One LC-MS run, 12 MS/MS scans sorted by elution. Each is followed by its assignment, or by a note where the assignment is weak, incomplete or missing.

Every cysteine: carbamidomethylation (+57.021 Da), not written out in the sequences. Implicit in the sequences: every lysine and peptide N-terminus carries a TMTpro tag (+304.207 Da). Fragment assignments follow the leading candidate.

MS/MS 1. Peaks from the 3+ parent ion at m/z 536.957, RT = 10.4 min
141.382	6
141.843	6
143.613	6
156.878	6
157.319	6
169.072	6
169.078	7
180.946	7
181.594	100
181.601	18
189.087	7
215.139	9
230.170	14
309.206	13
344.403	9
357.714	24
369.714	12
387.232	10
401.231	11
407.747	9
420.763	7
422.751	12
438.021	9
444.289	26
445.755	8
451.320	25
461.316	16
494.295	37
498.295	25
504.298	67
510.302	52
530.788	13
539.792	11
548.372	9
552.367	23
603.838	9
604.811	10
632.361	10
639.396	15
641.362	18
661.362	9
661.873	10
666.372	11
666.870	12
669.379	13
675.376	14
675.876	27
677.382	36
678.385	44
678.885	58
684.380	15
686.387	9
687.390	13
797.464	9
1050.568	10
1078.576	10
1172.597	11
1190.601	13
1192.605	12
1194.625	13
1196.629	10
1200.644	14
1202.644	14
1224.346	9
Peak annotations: 451.320 y1 +K; 552.367 y2 +T; 639.396 y3 +S; 797.464 y5 +SA; 461.316 b1 +R; 1050.568 y8-98; 357.714 b4-98(2+); 401.231 b5-98(2+); 530.788 b8-98(2+); 504.298 parent-98(3+)
Proposed peptide: RPSS(+79.97)SASTK (confidence 65%); RPS(+79.97)SSASTK (confidence 30%)
Same sequence; the site is what is uncertain.

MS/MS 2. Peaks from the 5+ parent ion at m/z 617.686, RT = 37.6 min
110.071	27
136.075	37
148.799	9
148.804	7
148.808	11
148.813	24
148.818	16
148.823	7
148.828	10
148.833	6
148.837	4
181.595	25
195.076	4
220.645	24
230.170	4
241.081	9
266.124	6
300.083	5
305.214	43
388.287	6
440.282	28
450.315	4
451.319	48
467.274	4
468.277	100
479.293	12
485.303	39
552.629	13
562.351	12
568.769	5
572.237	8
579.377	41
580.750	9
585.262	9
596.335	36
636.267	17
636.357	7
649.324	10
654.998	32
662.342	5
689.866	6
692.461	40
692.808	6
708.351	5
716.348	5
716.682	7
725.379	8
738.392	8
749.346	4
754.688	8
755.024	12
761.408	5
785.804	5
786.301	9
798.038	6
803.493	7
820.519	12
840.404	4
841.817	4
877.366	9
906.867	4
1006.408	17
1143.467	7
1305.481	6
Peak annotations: 451.319 y1 +K; 579.377 y2 +Q; 692.461 y3 +L; 820.519 y4 +Q; 479.293 y5(2+) +H; 689.866 y8(2+) +YEE; 654.998 y13(3+); 468.277 b1 +Y; 596.335 b2 +Q; 725.379 b3 +E; 840.404 b4 +D; 562.351 y2-17; 803.493 y4-17; 708.351 b3-17; 440.282 a1; 266.124 int(HQ); 585.262 int(PERSD); 110.071 H immonium; 136.075 Y immonium; 305.214 intact tag
Proposed peptide: YQEDS(+79.97)DPERSDYEEHQLQK (confidence 75%); YQEDSDPERS(+79.97)DYEEHQLQK (confidence 20%)
Same sequence; the site is what is uncertain.

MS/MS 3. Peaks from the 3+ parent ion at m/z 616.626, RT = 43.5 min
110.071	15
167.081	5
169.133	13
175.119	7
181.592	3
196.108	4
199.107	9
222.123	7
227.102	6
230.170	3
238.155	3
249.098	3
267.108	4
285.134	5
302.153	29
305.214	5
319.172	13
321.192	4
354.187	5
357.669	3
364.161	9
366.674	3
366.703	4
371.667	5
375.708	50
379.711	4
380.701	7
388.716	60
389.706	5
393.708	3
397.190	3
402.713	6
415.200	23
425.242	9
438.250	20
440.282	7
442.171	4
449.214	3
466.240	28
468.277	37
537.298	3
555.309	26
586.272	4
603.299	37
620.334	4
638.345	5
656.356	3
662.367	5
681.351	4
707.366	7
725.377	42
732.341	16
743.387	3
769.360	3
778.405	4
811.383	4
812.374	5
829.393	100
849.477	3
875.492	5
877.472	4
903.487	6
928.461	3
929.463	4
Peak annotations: 175.119 y1 +R; 319.172 y3 +GS; 466.240 y4 +F; 603.299 y5 +H; 302.153 y5(2+); 732.341 y6 +E; 366.674 y6(2+); 829.393 y7 +P; 415.200 y7(2+); 928.461 y8 +V; 468.277 b1 +Y; 555.309 b2 +S; 656.356 b3 +T; 449.214 y4-17; 586.272 y5-17; 357.669 y6-18(2+); 811.383 y7-18; 812.374 y7-17; 537.298 b2-18; 638.345 b3-18; 725.377 b4-98; 440.282 a1; 199.107 int(PE-28); 227.102 int(PE); 249.098 int(EH-18); 267.108 int(EH); 285.134 int(HF); 364.161 int(PEH); 110.071 H immonium; 305.214 intact tag; 929.463 y8 M+1
Proposed peptide: YSTS(+79.97)PVPEHFGSR (confidence 98%)

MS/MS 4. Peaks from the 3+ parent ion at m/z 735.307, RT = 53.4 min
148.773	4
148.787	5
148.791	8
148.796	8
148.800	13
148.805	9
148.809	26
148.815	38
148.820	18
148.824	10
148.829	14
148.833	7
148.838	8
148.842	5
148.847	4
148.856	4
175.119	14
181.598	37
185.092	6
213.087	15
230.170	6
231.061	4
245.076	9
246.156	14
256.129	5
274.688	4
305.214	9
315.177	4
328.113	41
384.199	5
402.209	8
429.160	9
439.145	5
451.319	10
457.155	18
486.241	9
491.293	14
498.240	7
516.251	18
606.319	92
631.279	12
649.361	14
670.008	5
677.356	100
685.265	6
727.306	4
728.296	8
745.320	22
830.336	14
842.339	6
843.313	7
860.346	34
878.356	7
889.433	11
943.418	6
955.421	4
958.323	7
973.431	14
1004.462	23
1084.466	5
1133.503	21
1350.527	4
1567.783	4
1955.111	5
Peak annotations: 175.119 y1 +R; 246.156 y2 +A; 958.323 y8; 491.293 b1 +W; 606.319 b2 +D; 677.356 b3 +A; 889.433 b5 +PD; 1004.462 b6 +D; 1133.503 b7 +E; 315.177 y3-98; 402.209 y4-98; 516.251 y5-98; 631.279 y6-98; 745.320 y7-98; 860.346 y8-98; 973.431 y9-98; 649.361 a3; 185.092 int(PD-28); 213.087 int(PD); 231.061 int(DD); 245.076 int(DE); 328.113 int(PDD); 457.155 int(PDDE); 685.265 int(PDDELD); 305.214 intact tag
Proposed peptide: WDAPDDELDNDNSS(+79.97)AR (confidence 90%); WDAPDDELDNDNS(+79.97)SAR (confidence 10%)
Same sequence; the site is what is uncertain.

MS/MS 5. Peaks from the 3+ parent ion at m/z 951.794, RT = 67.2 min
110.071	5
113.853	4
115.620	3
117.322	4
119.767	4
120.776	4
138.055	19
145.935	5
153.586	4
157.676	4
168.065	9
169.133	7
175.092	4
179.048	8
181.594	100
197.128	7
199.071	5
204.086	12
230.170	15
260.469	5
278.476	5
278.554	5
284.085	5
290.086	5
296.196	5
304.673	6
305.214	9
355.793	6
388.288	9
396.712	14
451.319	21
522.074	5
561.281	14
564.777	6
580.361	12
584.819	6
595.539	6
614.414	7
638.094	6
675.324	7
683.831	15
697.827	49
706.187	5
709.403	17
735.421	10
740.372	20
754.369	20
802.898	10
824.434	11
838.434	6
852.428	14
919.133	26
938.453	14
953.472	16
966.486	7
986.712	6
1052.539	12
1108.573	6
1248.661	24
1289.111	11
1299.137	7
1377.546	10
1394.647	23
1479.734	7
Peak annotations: 451.319 y1 +K; 580.361 y2 +E; 709.403 y3 +E; 824.434 y4 +D; 953.472 y5 +E; 1248.661 y8 +PVV; 396.712 b4(2+); 1052.539 b6 +YP; 938.453 b5-17; 561.281 b7-98(2+); 1394.647 b10-98; 697.827 b10-98(2+); 754.369 b11-98(2+); 802.898 b12-98(2+); 852.428 b13-98(2+); 966.486 b15-98(2+); 919.133 parent-98(3+); 169.133 int(PV-28); 197.128 int(PV); 296.196 int(PVV); 305.214 intact tag
Proposed peptide: ESDRYPS(+79.97)GSEIPVVEDEEK (confidence 90%); ESDRYPSGS(+79.97)EIPVVEDEEK (confidence 5%)
Same sequence; the site is what is uncertain.

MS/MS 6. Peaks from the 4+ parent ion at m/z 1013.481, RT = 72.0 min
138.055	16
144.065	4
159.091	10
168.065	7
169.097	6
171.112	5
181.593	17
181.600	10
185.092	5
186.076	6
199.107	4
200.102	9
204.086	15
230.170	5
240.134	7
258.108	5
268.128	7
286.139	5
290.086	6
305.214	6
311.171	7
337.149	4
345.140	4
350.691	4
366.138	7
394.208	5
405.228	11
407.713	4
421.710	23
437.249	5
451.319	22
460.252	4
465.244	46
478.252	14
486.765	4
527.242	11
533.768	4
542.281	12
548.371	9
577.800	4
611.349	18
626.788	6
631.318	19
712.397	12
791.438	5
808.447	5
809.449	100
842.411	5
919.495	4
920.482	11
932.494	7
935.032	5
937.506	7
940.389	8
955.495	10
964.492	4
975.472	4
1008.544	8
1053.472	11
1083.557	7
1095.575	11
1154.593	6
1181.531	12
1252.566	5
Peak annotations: 451.319 y1 +K; 611.349 y2 +C; 712.397 y3 +T; 809.449 y4 +P; 405.228 y4(2+); 937.506 y5 +Q; 1008.544 y6 +A; 1095.575 y7 +S; 465.244 b1 +C; 940.389 b5; 1053.472 b6 +L; 1181.531 b7 +Q; 1252.566 b8 +A; 791.438 y4-18; 919.495 y5-18; 920.482 y5-17; 460.252 y5-18(2+); 631.318 b3-98; 842.411 b5-98; 955.495 b6-98; 1083.557 b7-98; 1154.593 b8-98; 437.249 a1; 169.097 int(PA); 171.112 int(PT-28); 185.092 int(SP); 199.107 int(PT); 200.102 int(QA); 240.134 int(PAA); 258.108 int(QE); 268.128 int(TSP-18); 286.139 int(TSP); 311.171 int(PAAA); 345.140 int(QES); 159.091 W immonium; 305.214 intact tag
Proposed peptide: CPS(+79.97)PNLQAQESPAAATTTTSPTSSWSAQPTCK (confidence 90%)

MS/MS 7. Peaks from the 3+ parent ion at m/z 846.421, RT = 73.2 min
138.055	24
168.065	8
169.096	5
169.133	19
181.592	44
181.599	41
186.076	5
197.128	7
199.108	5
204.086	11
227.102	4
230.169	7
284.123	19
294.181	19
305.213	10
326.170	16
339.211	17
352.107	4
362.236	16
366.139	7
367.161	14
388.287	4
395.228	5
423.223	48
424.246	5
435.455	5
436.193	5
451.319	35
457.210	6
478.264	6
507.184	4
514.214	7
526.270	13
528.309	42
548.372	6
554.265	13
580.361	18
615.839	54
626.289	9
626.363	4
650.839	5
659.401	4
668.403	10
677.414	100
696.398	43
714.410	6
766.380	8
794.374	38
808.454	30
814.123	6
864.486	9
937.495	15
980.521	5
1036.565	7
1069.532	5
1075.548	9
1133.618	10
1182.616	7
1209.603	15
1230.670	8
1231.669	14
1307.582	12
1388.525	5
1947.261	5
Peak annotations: 451.319 y1 +K; 580.361 y2 +E; 677.414 y3 +P; 339.211 y3(2+); 808.454 y4 +M; 937.495 y5 +E; 1036.565 y6 +V; 1133.618 y7 +P; 1230.670 y8 +P; 615.839 y8(2+); 362.236 b1 +G; 626.289 b3 +PS(+79.97); 794.374 b5 +PA; 1307.582 b10; 659.401 y3-18; 528.309 b3-98; 696.398 b5-98; 864.486 b7-98; 1209.603 b10-98; 766.380 a5; 169.096 int(PA); 169.133 int(PV-28); 197.128 int(PV); 199.108 int(EP-28); 227.102 int(EP); 284.123 int(PAD); 294.181 int(PPV); 326.170 int(PVE); 423.223 int(EPPV); 457.210 int(PVEM); 514.214 int(PADTE); 554.265 int(PPVEM); 305.213 intact tag
Proposed peptide: GPS(+79.97)PAPADTEPPVEMPEK (confidence 99%)

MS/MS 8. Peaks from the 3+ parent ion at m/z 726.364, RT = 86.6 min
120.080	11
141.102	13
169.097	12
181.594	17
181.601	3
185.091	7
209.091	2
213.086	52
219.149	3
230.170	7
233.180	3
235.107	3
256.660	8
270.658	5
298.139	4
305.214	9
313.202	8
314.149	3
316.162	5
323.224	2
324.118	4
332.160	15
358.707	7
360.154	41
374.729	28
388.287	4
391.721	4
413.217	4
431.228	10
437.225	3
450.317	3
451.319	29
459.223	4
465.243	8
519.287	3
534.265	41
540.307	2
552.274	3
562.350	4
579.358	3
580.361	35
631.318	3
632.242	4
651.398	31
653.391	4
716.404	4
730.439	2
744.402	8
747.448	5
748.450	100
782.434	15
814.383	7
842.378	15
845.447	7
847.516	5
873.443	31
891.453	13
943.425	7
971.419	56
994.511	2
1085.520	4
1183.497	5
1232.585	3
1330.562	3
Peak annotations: 451.319 y1 +K; 580.361 y2 +E; 651.398 y3 +A; 748.450 y4 +P; 374.729 y4(2+); 847.516 y5 +V; 465.243 b1 +C; 632.242 b2 +S(+79.97); 842.378 b4 +PL; 971.419 b5 +E; 1183.497 b7 +PD; 1330.562 b8 +F; 562.350 y2-18; 730.439 y4-18; 534.265 b2-98; 631.318 b3-98; 744.402 b4-98; 873.443 b5-98; 1085.520 b7-98; 1232.585 b8-98; 814.383 a4; 943.425 a5; 141.102 int(PA-28); 169.097 int(PA); 185.091 int(PD-28); 213.086 int(PD); 298.139 int(PAE); 360.154 int(PDF); 459.223 int(PDFV); 120.080 F immonium; 305.214 intact tag
Proposed peptide: CS(+79.97)PLEPDFVPAEK (confidence 99%)

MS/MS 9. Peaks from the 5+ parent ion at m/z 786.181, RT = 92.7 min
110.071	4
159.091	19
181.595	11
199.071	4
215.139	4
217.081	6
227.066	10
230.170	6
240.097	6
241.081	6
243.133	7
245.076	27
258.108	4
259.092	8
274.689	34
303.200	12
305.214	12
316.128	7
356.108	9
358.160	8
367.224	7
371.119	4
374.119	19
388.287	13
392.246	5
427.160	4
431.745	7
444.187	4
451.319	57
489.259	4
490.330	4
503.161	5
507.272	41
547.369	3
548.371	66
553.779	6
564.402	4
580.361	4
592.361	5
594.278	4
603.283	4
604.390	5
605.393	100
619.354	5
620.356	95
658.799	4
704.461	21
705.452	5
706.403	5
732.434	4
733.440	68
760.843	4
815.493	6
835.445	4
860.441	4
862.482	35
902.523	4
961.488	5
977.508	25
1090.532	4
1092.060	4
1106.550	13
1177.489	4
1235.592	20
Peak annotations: 451.319 y1 +K; 548.371 y2 +P; 274.689 y2(2+); 605.393 y3 +G; 303.200 y3(2+); 704.461 y4 +V; 392.246 b1 +S; 507.272 b2 +D; 620.356 b3 +L; 733.440 b4 +I; 862.482 b5 +E; 977.508 b6 +D; 1106.550 b7 +E; 1235.592 b8 +E; 1092.060 b14(2+); 815.493 y5-17; 489.259 b2-18; 592.361 a3; 199.071 int(DT-18); 215.139 int(IE-28); 217.081 int(DT); 227.066 int(ED-18); 240.097 int(EQ-18); 241.081 int(EE-18); 243.133 int(IE); 245.076 int(ED); 258.108 int(EQ); 259.092 int(EE); 316.128 int(EW); 356.108 int(EDE-18); 358.160 int(IED); 374.119 int(EDE); 444.187 int(WEQ); 490.330 int(GK); 503.161 int(EDEE); 706.403 int(DTGK); 159.091 W immonium; 305.214 intact tag
Proposed peptide: SDLIEDEELEDTGKGS(+79.97)EDEWEQVGPK (confidence 90%); SDLIEDEELEDT(+79.97)GKGSEDEWEQVGPK (confidence 10%)
Same sequence; the site is what is uncertain.

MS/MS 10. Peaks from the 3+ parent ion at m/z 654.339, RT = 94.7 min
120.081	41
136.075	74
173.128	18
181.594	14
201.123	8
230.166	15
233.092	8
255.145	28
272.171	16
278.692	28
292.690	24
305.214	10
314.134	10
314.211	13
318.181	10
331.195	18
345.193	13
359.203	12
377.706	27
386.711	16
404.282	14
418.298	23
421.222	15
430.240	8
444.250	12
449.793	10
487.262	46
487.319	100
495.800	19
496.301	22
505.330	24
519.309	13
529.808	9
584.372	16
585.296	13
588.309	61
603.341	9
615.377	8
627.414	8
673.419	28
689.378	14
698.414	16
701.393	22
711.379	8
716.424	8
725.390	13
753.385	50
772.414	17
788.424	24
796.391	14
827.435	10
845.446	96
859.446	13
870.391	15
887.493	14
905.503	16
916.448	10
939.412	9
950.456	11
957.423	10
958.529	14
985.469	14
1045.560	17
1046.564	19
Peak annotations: 272.171 y2 +PR; 359.203 y3 +S; 430.240 y4 +A; 487.262 y5 +G; 588.309 y6 +T; 701.393 y7 +L; 788.424 y8 +S; 845.446 y9 +G; 958.529 y10 +L; 1045.560 y11 +S; 418.298 b1 +L; 585.296 b2 +S(+79.97); 753.385 b4 +PA; 916.448 b5 +Y; 255.145 y2-17; 827.435 y9-18; 487.319 b2-98; 584.372 b3-98; 905.503 b6-98; 985.469 b6-18; 725.390 a4; 173.128 int(SL-28); 201.123 int(SL); 136.075 Y immonium; 305.214 intact tag; 1046.564 y11 M+1
Proposed peptide: LS(+79.97)PAYSLGSLTGASPR (confidence 99%)

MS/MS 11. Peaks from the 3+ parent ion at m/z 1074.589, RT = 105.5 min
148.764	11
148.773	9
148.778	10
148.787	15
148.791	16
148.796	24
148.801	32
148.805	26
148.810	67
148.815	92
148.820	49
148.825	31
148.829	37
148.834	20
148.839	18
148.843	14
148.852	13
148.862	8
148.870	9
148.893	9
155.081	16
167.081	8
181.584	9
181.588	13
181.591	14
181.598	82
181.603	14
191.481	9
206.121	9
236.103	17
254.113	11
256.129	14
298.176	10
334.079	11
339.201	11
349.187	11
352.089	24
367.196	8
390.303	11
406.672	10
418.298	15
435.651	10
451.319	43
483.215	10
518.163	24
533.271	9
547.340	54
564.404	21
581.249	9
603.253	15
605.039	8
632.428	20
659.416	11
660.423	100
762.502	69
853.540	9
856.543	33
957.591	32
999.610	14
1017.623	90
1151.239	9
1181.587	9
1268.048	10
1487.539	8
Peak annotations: 451.319 y1 +K; 564.404 y2 +L; 762.502 y4 +PT; 1017.623 y7 +PGT; 418.298 b1 +I; 547.340 b2 +E; 660.423 b3 +I; 856.543 b5 +PV; 957.591 b6 +T; 999.610 y7-18; 390.303 a1; 632.428 a3; 256.129 int(PGT); 298.176 int(PVT); 334.079 int(PSS(+79.97)-18); 352.089 int(PSS(+79.97))
Proposed peptide: IEIPVTPTSQSVPSS(+79.97)PSIPGTPTLK (confidence 30%); IEIPVTPTS(+79.97)QSVPSSPSIPGTPTLK (confidence 15%); IEIPVTPTSQSVPSSPS(+79.97)IPGTPTLK (confidence 15%); IEIPVTPT(+79.97)SQSVPSSPSIPGTPTLK (confidence 10%); something unlisted (confidence 30%)
Same sequence; the site is what is uncertain.

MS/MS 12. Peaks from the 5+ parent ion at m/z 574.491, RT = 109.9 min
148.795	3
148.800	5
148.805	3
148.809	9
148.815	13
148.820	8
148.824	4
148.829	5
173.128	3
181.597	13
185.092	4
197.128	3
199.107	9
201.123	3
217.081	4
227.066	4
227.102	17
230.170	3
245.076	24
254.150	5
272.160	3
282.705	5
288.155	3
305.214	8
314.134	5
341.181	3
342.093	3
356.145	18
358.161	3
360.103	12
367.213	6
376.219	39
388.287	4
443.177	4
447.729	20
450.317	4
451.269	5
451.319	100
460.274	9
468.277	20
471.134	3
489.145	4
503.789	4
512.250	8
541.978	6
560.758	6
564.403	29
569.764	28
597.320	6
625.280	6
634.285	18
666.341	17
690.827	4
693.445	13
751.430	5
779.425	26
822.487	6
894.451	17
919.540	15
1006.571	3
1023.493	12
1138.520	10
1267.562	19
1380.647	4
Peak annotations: 451.319 y1 +K; 564.403 y2 +L; 282.705 y2(2+); 693.445 y3 +E; 822.487 y4 +E; 919.540 y5 +P; 460.274 y5(2+); 1006.571 y6 +S; 503.789 y6(2+); 468.277 b1 +Y; 597.320 b2 +E; 451.269 y5-18(2+); 666.341 b3-98; 779.425 b4-98; 894.451 b5-98; 1023.493 b6-98; 1138.520 b7-98; 1267.562 b8-98; 1380.647 b9-98; 173.128 int(SL-28); 185.092 int(SP); 199.107 int(PE-28); 201.123 int(SL); 217.081 int(DE-28); 227.066 int(DE-18); 227.102 int(PE); 245.076 int(DE); 254.150 int(LAS-18); 272.160 int(LAS); 288.155 int(SLS); 314.134 int(SPE); 342.093 int(DED-18); 356.145 int(PEE); 358.161 int(IDE); 360.103 int(DED); 443.177 int(SPEE); 489.145 int(DEDE); 305.214 intact tag
Proposed peptide: YES(+79.97)IDEDELLASLSPEELK (confidence 99%)

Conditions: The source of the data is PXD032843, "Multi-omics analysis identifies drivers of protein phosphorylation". Species: Mus musculus. Conditions of this sample: strain: Collaborative Cross strains (mixed in multiplex); material: heart; treatment: fasted 6 hours; extract: Fe-NTA phosphopeptide enrichment; multiplexed samples: male and female mice of 58 Collaborative Cross strains plus pooled reference. Digestion was done with trypsin. Fragmentation = HCD.